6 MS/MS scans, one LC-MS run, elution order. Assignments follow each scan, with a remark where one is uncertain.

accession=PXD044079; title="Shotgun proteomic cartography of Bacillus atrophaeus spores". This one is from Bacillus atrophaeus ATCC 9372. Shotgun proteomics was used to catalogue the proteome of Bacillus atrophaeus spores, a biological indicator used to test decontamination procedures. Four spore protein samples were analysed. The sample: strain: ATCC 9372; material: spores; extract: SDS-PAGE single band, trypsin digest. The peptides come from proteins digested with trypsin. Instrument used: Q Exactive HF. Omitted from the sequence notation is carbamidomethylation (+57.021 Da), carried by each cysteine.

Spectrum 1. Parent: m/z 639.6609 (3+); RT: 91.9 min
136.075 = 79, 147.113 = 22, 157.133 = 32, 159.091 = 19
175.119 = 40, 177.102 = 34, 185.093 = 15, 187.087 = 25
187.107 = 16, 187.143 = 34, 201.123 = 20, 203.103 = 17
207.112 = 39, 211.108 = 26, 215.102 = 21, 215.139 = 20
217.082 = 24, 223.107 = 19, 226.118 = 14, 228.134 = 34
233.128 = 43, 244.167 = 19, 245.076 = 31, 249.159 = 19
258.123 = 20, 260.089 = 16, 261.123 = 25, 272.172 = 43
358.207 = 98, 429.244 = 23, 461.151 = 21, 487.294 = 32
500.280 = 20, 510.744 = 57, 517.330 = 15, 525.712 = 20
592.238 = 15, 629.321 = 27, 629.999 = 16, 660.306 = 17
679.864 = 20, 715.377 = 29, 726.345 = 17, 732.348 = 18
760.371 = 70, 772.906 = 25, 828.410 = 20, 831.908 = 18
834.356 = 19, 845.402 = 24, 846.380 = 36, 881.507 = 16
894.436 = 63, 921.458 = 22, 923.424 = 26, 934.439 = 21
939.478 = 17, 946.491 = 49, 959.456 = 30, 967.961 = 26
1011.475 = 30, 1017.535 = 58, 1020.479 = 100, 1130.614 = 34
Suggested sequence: VQDETDVLANWEEIKK
Chance of being right: 80%
Alternatives: anything else 20%
Fragment ions:
ion	m/z
y1	147.11
immonium W	159.09
b2-NH3	211.11
b2	228.13
y4	517.33
y7	946.49
y8	1017.54
y9	1130.61
Likely also present: AWPYMEVEPR, charge 2, m/z 639.30; its peaks: y1 175.12, b2 258.12, y2 272.17, y4 500.28, y5 629.32, y7 923.42, y8 1020.48

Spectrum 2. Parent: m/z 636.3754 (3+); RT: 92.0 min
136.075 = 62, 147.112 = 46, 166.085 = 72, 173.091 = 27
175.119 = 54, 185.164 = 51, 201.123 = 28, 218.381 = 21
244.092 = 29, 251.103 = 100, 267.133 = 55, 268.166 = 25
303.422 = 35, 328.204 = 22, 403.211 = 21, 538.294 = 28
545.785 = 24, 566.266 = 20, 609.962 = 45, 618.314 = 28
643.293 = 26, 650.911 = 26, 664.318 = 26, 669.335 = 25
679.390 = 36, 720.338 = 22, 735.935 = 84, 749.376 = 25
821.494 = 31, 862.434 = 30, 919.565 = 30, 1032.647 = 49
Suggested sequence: unassigned

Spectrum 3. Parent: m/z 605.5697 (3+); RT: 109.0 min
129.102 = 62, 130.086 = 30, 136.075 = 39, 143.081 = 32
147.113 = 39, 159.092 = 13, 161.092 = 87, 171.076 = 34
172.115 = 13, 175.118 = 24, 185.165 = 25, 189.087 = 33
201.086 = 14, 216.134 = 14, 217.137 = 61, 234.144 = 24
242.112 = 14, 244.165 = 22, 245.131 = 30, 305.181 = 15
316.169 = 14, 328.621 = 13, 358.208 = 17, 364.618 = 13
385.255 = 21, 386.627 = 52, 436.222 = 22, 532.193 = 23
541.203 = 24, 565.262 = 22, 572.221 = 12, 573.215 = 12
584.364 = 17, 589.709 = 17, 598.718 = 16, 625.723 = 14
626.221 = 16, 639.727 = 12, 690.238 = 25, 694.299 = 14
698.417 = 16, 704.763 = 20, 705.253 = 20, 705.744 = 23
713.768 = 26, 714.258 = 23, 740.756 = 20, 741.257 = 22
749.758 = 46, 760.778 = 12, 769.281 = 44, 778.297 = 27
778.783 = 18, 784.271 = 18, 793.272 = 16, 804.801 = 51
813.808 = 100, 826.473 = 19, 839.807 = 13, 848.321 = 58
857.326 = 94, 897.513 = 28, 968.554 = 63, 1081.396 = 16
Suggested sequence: unassigned

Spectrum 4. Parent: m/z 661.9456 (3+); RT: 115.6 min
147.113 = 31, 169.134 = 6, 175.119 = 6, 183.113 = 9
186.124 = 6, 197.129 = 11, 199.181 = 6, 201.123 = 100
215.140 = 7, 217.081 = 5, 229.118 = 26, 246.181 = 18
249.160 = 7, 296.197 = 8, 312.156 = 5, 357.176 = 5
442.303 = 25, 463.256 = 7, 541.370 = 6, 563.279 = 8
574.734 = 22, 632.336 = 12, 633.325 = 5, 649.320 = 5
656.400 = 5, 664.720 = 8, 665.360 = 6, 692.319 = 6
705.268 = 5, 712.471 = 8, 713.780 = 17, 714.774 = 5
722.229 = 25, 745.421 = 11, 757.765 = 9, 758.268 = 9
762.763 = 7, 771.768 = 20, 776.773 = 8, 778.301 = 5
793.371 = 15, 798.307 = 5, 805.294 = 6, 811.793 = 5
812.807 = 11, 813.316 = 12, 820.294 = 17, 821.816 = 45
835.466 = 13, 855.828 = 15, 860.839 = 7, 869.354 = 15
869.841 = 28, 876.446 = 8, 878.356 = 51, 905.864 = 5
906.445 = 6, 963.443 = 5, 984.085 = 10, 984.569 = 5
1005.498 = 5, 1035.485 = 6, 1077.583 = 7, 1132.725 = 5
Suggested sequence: unidentified

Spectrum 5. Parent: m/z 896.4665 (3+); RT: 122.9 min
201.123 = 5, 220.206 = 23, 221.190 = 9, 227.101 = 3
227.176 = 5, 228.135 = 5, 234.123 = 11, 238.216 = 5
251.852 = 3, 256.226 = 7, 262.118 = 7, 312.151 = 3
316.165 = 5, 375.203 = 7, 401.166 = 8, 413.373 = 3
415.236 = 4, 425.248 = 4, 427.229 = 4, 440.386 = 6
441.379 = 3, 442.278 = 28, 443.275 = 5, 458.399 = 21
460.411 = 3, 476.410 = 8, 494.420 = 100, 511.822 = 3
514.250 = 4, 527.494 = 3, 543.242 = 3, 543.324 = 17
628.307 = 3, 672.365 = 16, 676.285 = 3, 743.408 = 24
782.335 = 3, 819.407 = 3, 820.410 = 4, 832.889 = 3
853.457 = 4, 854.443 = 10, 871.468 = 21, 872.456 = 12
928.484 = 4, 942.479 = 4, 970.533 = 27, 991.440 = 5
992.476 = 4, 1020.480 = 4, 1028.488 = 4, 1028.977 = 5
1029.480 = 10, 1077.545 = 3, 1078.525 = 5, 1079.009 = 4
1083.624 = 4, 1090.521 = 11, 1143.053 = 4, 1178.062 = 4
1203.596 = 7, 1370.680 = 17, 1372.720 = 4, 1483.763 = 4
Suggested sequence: unknown

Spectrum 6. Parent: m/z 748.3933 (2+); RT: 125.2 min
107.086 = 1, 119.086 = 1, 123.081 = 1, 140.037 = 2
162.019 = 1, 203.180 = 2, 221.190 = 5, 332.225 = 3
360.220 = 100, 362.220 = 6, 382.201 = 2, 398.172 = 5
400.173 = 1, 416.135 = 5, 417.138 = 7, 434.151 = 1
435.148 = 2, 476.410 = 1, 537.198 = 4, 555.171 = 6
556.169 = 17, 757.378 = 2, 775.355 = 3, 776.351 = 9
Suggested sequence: SEDSISRMLKTTK
Chance of being right: 35%
Alternatives: anything else 65%
Fragment ions:
ion	m/z
b7	775.36